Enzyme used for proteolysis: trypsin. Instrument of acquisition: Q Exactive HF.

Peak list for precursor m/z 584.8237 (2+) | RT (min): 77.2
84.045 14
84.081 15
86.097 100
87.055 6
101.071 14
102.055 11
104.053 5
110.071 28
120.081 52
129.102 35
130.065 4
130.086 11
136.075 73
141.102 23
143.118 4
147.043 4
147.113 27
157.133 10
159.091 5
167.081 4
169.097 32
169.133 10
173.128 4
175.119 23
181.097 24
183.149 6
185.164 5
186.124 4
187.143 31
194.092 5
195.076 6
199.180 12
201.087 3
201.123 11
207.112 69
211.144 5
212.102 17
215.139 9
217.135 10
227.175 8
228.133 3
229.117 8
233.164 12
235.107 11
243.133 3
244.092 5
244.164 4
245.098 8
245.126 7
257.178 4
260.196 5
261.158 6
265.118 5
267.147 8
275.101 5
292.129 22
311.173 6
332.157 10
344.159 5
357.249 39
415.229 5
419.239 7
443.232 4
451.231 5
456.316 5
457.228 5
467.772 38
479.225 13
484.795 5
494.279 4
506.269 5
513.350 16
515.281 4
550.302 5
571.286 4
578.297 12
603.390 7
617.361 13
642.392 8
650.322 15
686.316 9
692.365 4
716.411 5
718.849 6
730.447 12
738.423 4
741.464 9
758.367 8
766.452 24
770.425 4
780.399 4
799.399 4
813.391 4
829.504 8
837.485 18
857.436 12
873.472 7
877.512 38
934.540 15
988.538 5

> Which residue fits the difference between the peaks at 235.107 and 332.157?
That is a gap of 97.050, so it matches proline (P) (residue mass 97.053).

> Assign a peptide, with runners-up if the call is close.
SFPAYFVPIK - 99%

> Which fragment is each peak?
{"86.097": "imm(L/I)", "136.075": "imm(Y)", "207.112": "a2", "120.081": "imm(F)", "357.249": "y3", "467.772": "y8 2+", "129.102": "y1-H2O", "147.113": "y1", "766.452": "y6", "837.485": "y7", "84.081": "imm(K-NH3)", "934.540": "y8", "479.225": "int(FPAY)", "578.297": "int(PAYFV)", "130.086": "y1-NH3", "235.107": "b2", "332.157": "b3", "603.390": "y5", "260.196": "y2", "456.316": "y4"}

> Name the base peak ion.
m/z 86.097 is labelled imm(L/I), which refers to the immonium ion of leucine or isoleucine.

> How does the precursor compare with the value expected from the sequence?
We calculate m/z 584.8237, so the error is 0.0 ppm.

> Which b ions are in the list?
b2 and b3.